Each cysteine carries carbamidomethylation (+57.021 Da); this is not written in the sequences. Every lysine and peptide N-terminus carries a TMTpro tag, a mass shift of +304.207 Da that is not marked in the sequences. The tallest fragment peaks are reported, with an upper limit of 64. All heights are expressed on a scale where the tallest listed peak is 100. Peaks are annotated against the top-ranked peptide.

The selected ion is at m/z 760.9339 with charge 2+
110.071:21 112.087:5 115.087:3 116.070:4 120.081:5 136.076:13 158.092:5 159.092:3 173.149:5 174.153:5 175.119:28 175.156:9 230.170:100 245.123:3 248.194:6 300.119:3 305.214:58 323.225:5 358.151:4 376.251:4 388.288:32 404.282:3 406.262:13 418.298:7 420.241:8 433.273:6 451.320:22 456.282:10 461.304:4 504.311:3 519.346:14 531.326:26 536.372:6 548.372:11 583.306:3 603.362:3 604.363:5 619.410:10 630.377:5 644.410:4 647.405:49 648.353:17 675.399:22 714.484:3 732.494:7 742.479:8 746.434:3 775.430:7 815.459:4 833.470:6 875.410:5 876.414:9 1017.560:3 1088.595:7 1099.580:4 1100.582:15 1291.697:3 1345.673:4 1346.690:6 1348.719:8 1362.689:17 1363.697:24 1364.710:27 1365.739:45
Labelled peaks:
y1 +R 175.12
y7 775.43
y9 +LE 1017.56
y10 +A 1088.60
b1 +Q 433.27
b2 +A 504.31
b4 +LE 746.43
b5 +S 833.47
y1-17 158.09
b5-18 815.46
immonium R-17 112.09
cleaved tag 305.21
Top candidate: QALESILASER
Estimated probability: 90%
Modifications: only the fixed ones | Calculated mass: 1519.8531 Da | Explained intensity: 17% | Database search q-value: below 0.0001

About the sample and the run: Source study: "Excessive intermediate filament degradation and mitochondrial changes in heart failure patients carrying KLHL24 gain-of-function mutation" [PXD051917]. Derived from Homo sapiens. Proteolysis: trypsin. Fragmentation by HCD; spectra measured on Orbitrap Exploris 480.